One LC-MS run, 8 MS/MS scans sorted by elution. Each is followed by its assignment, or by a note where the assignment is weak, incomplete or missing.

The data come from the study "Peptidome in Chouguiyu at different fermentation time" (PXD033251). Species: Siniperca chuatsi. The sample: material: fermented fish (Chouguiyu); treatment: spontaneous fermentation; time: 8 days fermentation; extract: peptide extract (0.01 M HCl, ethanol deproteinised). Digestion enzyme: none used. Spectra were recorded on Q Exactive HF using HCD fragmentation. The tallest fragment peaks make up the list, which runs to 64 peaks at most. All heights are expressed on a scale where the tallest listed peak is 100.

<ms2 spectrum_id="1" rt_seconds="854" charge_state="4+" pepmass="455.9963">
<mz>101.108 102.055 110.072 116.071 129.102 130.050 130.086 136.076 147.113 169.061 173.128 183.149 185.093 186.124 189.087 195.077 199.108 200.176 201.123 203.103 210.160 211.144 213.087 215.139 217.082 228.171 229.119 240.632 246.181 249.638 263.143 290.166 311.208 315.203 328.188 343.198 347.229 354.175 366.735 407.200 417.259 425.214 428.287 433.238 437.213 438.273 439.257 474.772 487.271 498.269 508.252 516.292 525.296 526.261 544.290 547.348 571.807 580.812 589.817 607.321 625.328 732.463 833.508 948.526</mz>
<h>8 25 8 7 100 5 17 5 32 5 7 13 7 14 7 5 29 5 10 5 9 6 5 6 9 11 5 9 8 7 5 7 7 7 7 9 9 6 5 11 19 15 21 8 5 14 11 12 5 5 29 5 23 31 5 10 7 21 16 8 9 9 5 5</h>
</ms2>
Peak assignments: 147.11 [y1 +K]; 246.18 [y2 +V]; 347.23 [y3 +T]; 547.35 [y5 +TV]; 732.46 [y7 +GK]; 366.74 [y7(2+)]; 833.51 [y8 +T]; 417.26 [y8(2+)]; 474.77 [y9(2+) +D]; 525.30 [y10(2+) +T]; 589.82 [y11(2+) +E]; 129.10 [y1-H2O]; 130.09 [y1-NH3]; 228.17 [y2-H2O]; 428.29 [y4-H2O]; 215.14 [y4-NH3(2+)]; 516.29 [y10-H2O(2+)]; 580.81 [y11-H2O(2+)]; 169.06 [b2-H2O]; 354.18 [b4-H2O]; 425.21 [b5-H2O]; 526.26 [b6-H2O]; 625.33 [b7-H2O]; 102.06 [a1]; 173.13 [int. TV-CO]; 186.12 [int. GK]; 189.09 [int. TD-CO]; 201.12 [int. TV]; 217.08 [int. TD]; 229.12 [int. VE]; 101.11 [K immonium]
First choice: EGGKATVETDTGKTVTVK
Probability correct: 0.99
Chemical formula: C76H133N21O30; Bonds covered: 9 of 17; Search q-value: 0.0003

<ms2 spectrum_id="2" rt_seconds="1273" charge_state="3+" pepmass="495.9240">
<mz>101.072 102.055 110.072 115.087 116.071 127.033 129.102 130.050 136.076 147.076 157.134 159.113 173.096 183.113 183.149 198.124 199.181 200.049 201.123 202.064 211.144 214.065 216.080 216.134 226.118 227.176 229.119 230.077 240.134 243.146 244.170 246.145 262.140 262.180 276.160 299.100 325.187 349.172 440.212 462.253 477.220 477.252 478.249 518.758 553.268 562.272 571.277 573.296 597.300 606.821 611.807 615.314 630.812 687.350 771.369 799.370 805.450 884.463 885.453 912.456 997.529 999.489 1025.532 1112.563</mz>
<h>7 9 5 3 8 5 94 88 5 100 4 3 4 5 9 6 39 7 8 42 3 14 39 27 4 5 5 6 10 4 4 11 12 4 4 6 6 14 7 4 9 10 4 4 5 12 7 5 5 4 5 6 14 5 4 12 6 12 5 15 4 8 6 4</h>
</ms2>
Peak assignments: 147.08 [y1 +Q]; 246.15 [y2 +V]; 615.31 [b5]; 571.28 [b10(2+)]; 130.05 [y1-NH3]; 229.12 [y2-NH3]; 240.13 [b2-H2O]; 597.30 [b5-H2O]; 518.76 [b9-H2O(2+)]; 562.27 [b10-H2O(2+)]; 611.81 [b11-H2O(2+)]; 102.06 [a1]; 325.19 [int. PLN]; 440.21 [int. DPLN]; 101.07 [Q immonium]
First choice: EKNKDPLNDSVVQ
Probability correct: 0.80
Alternatives: KENKDPLNDSVVQ 0.05
The peaks leave doubt about the order of one residue pair.

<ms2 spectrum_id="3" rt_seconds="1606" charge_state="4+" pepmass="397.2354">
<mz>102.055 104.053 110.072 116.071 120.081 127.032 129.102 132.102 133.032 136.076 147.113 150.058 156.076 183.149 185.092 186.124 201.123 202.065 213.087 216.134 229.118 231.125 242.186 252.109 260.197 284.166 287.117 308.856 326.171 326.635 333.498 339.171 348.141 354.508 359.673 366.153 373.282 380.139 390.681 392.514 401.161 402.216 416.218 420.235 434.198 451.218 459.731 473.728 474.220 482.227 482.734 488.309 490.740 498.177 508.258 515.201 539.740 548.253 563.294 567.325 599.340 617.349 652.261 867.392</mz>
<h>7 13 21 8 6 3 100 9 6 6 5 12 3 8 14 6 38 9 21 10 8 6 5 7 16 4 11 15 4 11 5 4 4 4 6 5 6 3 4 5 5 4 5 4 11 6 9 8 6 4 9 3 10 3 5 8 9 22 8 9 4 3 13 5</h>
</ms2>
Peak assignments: 132.10 [y1 +I]; 260.20 [y2 +K]; 373.28 [y3 +L]; 488.31 [y4 +D]; 617.35 [y5 +E]; 242.19 [y2-H2O]; 420.24 [b8-NH3(2+)]; 102.06 [E immonium]
First choice: KVGKADKEIEDLKI
Probability correct: 0.90
Chemical formula: C70H124N18O23; Bonds covered: 5 of 13; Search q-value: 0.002

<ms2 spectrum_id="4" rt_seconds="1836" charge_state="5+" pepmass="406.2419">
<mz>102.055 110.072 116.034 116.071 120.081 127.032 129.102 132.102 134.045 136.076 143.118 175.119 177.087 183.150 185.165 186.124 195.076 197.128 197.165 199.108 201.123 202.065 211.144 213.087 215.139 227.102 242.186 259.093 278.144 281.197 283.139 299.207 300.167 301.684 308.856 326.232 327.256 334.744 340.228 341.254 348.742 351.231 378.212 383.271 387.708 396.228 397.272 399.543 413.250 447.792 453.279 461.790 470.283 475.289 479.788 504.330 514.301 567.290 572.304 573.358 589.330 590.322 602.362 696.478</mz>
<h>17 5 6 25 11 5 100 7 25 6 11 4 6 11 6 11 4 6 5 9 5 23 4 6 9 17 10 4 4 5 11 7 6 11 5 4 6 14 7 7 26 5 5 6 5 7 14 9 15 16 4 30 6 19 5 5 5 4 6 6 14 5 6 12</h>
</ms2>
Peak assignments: 134.05 [y1 +D]; 573.36 [y5]; 351.23 [y6(2+) +K]; 116.03 [y1-H2O]; 211.14 [b2-NH3]; 102.06 [E immonium]
First choice: KVGKADKEIEDLKIKVVD
Probability correct: 0.60
Probable second peptide in the scan: KAVGKVIPELNGKLTG, charge 4, m/z 406.75; its peaks: 177.09 [y2]; 299.21 [b3]; 475.29 [y5]; 589.33 [y6]; 696.48 [b7]

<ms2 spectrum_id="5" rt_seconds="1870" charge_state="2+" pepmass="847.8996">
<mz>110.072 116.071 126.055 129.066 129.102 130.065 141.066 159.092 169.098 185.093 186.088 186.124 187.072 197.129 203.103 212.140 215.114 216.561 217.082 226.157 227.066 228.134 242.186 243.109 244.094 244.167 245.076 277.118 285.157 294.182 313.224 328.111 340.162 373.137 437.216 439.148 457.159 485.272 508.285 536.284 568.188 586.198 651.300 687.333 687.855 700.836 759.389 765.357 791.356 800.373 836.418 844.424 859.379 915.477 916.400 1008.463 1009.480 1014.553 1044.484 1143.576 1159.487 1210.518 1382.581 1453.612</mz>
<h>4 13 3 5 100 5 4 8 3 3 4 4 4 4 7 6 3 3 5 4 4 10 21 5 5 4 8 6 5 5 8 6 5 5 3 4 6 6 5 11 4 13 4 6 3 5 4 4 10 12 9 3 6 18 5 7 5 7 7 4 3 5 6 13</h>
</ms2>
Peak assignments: 651.30 [y6]; 836.42 [y8 +GK]; 1008.46 [y10 +GD]; 1210.52 [y12 +SD]; 1382.58 [y14 +GD]; 1453.61 [y15 +A]; 791.36 [y16(2+) +K]; 242.19 [b2 +LK]; 313.22 [b3 +A]; 485.27 [b5 +GD]; 687.33 [b7 +SD]; 859.38 [b9 +GD]; 916.40 [b10 +G]; 700.84 [b15(2+)]; 765.36 [b16(2+) +E]; 277.12 [y2-H2O]; 244.09 [int. AGD]; 373.14 [int. GADE]
First choice: LKAGDSDGDGKIGADEF
Probability correct: 0.99
Chemical formula: C71H111N19O29; Bonds covered: 10 of 16; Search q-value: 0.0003

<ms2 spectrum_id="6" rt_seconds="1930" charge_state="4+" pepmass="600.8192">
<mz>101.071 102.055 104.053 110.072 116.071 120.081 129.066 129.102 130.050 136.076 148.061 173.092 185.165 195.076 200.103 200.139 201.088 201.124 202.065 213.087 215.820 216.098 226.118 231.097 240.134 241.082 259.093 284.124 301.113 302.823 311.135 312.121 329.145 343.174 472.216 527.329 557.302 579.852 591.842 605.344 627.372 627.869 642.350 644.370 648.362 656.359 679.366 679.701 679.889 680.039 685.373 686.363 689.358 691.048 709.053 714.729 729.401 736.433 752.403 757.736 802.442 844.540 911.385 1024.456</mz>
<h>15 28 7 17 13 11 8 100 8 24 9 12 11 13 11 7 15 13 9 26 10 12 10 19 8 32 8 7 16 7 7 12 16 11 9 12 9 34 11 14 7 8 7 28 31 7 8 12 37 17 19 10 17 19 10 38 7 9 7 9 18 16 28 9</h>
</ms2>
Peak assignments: 844.54 [y7]; 579.85 [y10(2+) +SQV]; 644.37 [y11(2+) +E]; 679.89 [y12(2+) +A]; 736.43 [y13(2+) +I]; 605.34 [y16(3+) +RAD]; 648.36 [y17(3+) +E]; 691.05 [y18(3+) +Q]; 714.73 [y19(3+) +A]; 757.74 [y20(3+) +E]; 259.09 [b2 +EE]; 527.33 [y9-H2O(2+)]; 241.08 [b2-H2O]; 312.12 [b3-H2O]; 911.39 [b8-H2O]; 1024.46 [b9-H2O]; 102.06 [a1]; 231.10 [a2]; 311.14 [int. EAQ-H2O]; 329.15 [int. EAQ]; 343.17 [int. RAD]; 472.22 [int. ERAD]; 101.07 [Q immonium]
First choice: EEAQERADIAESQVNKLRVKS
Probability correct: 0.99
Chemical formula: C99H170N32O37; Bonds covered: 10 of 20; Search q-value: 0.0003

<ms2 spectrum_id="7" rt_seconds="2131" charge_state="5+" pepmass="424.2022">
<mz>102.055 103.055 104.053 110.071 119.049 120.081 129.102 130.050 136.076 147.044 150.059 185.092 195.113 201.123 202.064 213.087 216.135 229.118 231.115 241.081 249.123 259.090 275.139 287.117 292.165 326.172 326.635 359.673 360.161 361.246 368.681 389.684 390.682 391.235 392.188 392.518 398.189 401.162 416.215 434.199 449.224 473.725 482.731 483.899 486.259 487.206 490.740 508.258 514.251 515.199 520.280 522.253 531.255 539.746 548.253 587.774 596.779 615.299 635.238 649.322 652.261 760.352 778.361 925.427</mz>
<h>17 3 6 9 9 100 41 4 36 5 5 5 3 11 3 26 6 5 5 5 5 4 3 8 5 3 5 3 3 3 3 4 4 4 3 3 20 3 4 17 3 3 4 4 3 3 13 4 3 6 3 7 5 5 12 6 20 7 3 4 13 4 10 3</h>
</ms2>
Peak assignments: 150.06 [y1 +M]; 287.12 [y2 +H]; 401.16 [y3 +N]; 515.20 [y4 +N]; 652.26 [y5 +H]; 326.64 [y5(2+)]; 390.68 [y6(2+) +K]; 434.20 [y7(2+) +S]; 490.74 [y8(2+) +L]; 548.25 [y9(2+) +D]; 596.78 [y10(2+) +P]; 398.19 [y10(3+)]; 292.17 [b2 +YK]; 391.24 [b3 +V]; 520.28 [b4 +E]; 649.32 [b5 +E]; 778.36 [b6 +E]; 389.68 [b6(2+)]; 925.43 [b7 +F]; 635.24 [y5-NH3]; 539.75 [y9-NH3(2+)]; 587.77 [y10-H2O(2+)]; 275.14 [b2-NH3]; 760.35 [b6-H2O]; 185.09 [int. PD-CO]; 201.12 [int. LS]; 213.09 [int. PD]; 216.14 [int. SK]; 229.12 [int. VE]; 241.08 [int. EE-H2O]; 259.09 [int. EE]; 326.17 [int. PDL]; 486.26 [int. KVEE]; 487.21 [int. VEEE]; 102.06 [E immonium]; 104.05 [M immonium]; 110.07 [H immonium]; 120.08 [F immonium]; 136.08 [Y immonium]
First choice: YKVEEEFPDLSKHNNHM
Probability correct: 0.99
Chemical formula: C93H137N25O30S; Bonds covered: 15 of 16; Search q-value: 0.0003

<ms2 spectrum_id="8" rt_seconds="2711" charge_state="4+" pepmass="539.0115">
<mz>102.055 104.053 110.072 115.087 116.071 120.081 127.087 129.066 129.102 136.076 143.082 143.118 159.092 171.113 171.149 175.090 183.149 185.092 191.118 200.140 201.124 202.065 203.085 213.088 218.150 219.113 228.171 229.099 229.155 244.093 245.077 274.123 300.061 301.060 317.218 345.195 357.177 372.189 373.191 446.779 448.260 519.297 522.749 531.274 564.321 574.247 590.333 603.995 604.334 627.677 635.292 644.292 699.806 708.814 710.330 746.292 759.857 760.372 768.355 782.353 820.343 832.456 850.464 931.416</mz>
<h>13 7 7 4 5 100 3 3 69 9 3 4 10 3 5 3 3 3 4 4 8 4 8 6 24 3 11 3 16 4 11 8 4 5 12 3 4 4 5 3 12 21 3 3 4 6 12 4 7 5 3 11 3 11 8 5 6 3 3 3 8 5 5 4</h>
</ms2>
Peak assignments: 218.15 [y2 +KA]; 317.22 [y3 +V]; 448.26 [y4 +M]; 519.30 [y5 +A]; 590.33 [y6 +A]; 200.14 [b2 +KA]; 372.19 [b4 +GD]; 574.25 [b6 +SD]; 746.29 [b8 +GD]; 931.42 [b10 +GK]; 522.75 [b11(2+) +I]; 644.29 [b14(2+) +GAD]; 708.81 [b15(2+) +E]; 782.35 [b16(2+) +F]; 201.12 [y2-NH3]; 120.08 [b3-H2O(2+)]; 635.29 [b14-H2O(2+)]; 699.81 [b15-H2O(2+)]; 115.09 [int. AA-CO]; 129.07 [int. AG]; 143.08 [int. AA]; 143.12 [int. IG-CO]; 171.11 [int. IG]; 175.09 [int. AM-CO]; 191.12 [int. FA-CO]; 203.09 [int. AM]; 219.11 [int. FA]; 228.17 [int. VK]; 244.09 [int. AGD]; 245.08 [int. DE]; 274.12 [int. AAM]; 357.18 [int. IGAD]; 373.19 [int. AAMV]; 102.06 [E immonium]; 104.05 [M immonium]
First choice: KAGDSDGDGKIGADEFAAMVKA
Probability correct: 0.99
Chemical formula: C90H145N25O34S; Bonds covered: 13 of 21; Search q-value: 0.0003